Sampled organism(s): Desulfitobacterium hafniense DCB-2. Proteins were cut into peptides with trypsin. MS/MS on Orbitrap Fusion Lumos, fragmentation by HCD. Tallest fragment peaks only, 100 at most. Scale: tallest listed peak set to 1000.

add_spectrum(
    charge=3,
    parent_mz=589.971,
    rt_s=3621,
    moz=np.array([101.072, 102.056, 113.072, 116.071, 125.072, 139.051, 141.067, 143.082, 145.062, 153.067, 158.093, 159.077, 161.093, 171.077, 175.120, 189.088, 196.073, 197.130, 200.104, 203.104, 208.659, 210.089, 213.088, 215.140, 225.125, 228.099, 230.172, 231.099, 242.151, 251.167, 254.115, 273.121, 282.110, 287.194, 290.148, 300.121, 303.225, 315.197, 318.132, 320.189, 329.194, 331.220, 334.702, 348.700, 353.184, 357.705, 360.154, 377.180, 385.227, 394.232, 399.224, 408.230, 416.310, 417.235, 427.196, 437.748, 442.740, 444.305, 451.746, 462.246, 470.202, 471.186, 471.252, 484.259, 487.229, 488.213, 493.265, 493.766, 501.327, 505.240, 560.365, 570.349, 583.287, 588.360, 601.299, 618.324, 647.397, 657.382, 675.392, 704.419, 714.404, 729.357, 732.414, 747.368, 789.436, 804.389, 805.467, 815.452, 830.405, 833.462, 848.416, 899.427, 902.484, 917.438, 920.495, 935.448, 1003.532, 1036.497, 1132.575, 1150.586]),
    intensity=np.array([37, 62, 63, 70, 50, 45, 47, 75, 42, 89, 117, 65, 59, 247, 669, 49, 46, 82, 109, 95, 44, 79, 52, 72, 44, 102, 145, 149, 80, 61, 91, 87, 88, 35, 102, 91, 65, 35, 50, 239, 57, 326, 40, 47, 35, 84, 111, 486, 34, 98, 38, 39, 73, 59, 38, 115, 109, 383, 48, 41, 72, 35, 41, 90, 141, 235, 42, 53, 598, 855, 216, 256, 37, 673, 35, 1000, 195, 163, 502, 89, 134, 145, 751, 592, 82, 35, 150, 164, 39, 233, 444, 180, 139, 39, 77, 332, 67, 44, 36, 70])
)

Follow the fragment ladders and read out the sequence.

Charge 3+ and m/z 589.971 put the neutral mass of the precursor at 1766.891 Da.

y ladder as read from the C-terminus, with water plus a proton (19.018) as the base:
y1 175.120: +156.102 = R
y2 290.148: +115.028 = D
y3 377.180: +87.032 = S
y4 505.240: +128.060 = Q
y5 618.324: +113.084 = L/I
y6 747.368: +129.044 = E
y7 848.416: +101.048 = T
y8 935.448: +87.032 = S
y9 1036.497: +101.049 = T
How far from the last y ion to MH+? 731.40 = an unresolved gap

The b ions, taken from the N-terminus, build up from a proton (1.007):
b1 331.220: +330.213 = T with the terminal +229.16
b2 444.305: +113.085 = L/I
b3 501.327: +57.022 = G
b4 588.360: +87.033 = S
b5 675.392: +87.032 = S
b6 732.414: +57.022 = G
b7 833.462: +101.048 = T
b8 920.495: +87.033 = S
b10 1150.586: +230.091 = a gap that fits E + T, or M + V (order open)

The match is the peptide [TMT6plex]-TLGSSGTSTEIQSDR. Its calculated mass is 1766.885 Da. The steps do not tell L from I, so the letters chosen there are not shown by the ladders.

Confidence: confident
Fragment assignments: 618.324 [y5] | 505.240 [y4] | 732.414 [b6] | 588.360 [b4] | 175.120 [y1] | 501.327 [b3] | 747.368 [y6] | 675.392 [b5] | 377.180 [y3] | 848.416 [y7] | 444.305 [b2] | 935.448 [y8] | 331.220 [b1] | 570.349 [b4-H2O] | 171.077 [TS-H2O internal] | 488.213 [y4-NH3] | 833.462 [b7] | 560.365 [a4] | 647.397 [a5] | 815.452 [b7-H2O] | 657.382 [b5-H2O] | 805.467 [a7] | 231.099 [TE internal] | 729.357 [y6-H2O] | 230.172 [whole tag] | 487.229 [y4-H2O] | 902.484 [b8-H2O] | 714.404 [b6-H2O] | 158.093 [y1-NH3] | 360.154 [y3-NH3] | 290.148 [y2] | 203.104 [TE-CO internal] | 300.121 [STE-H2O internal] | 704.419 [a6] | 273.121 [y2-NH3] | 242.151 [IQ internal] | 920.495 [b8] | 416.310 [a2] | 1150.586 [b10] | 1003.532 [b9-H2O] | 303.225 [a1] | 159.077 [GT internal] | 102.056 [imm E] | 161.093 [TS-CO internal] | 213.088 [TE-H2O internal] | 318.132 [STE internal] | 189.088 [TS internal] | 141.067 [GT-H2O internal] | 1036.497 [y9] | 145.062 [GS internal] | 917.438 [y8-H2O] | 830.405 [y7-H2O] | 101.072 [imm Q] | 1132.575 [b10-H2O] | 601.299 [y5-NH3]